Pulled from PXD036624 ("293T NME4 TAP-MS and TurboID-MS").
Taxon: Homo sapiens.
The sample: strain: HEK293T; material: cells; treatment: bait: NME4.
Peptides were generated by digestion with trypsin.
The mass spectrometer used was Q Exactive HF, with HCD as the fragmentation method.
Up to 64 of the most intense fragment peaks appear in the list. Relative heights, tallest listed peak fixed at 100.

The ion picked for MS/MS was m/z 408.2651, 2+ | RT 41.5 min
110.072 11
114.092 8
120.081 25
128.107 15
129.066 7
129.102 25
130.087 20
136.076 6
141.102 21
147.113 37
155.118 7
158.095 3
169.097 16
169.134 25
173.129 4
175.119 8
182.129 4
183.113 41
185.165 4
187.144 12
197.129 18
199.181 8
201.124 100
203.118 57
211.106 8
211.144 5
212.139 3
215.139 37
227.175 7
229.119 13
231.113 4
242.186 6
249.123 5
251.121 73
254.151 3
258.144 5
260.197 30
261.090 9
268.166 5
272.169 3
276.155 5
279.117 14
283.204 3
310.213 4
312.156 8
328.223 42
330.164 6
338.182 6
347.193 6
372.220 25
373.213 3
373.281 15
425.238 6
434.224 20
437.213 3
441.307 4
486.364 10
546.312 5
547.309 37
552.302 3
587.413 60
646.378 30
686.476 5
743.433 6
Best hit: [Acetyl]-SVTLLIK
Confidence: 85%
Modified residues: acetylation on the N-terminus; Calculated mass: 814.5164 Da; Error: -0.9 ppm; Matched intensity: 39%; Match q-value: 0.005; Source protein: T-complex protein 1 subunit zeta (CCT6A, P40227); Precursor neutral mass: 814.516 Da; Stretches of unproven order: none
Peaks accounted for:
110.072 11 unknown
114.092 8 unknown
120.081 25 unknown
128.107 15 unknown
129.066 7 unknown
129.102 25 y1-H2O
130.087 20 y1-NH3
136.076 6 unknown
141.102 21 unknown
147.113 37 y1
155.118 7 unknown
158.095 3 unknown
169.097 16 unknown
169.134 25 unknown
173.129 4 unknown
175.119 8 unknown
182.129 4 unknown
183.113 41 unknown
185.165 4 unknown
187.144 12 unknown
197.129 18 unknown
199.181 8 unknown
201.124 100 a2
203.118 57 unknown
211.106 8 b2-H2O
211.144 5 unknown
212.139 3 unknown
215.139 37 unknown
227.175 7 unknown
229.119 13 b2
231.113 4 unknown
242.186 6 y2-H2O
249.123 5 unknown
251.121 73 unknown
254.151 3 unknown
258.144 5 unknown
260.197 30 y2
261.090 9 unknown
268.166 5 unknown
272.169 3 unknown
276.155 5 unknown
279.117 14 unknown
283.204 3 unknown
310.213 4 internal-TLL-H2O
312.156 8 b3-H2O
328.223 42 internal-TLL
330.164 6 b3
338.182 6 unknown
347.193 6 unknown
372.220 25 unknown
373.213 3 unknown
373.281 15 y3
425.238 6 b4-H2O
434.224 20 unknown
437.213 3 unknown
441.307 4 internal-TLLI
486.364 10 y4
546.312 5 unknown
547.309 37 unknown
552.302 3 unknown
587.413 60 y5
646.378 30 unknown
686.476 5 y6
743.433 6 unknown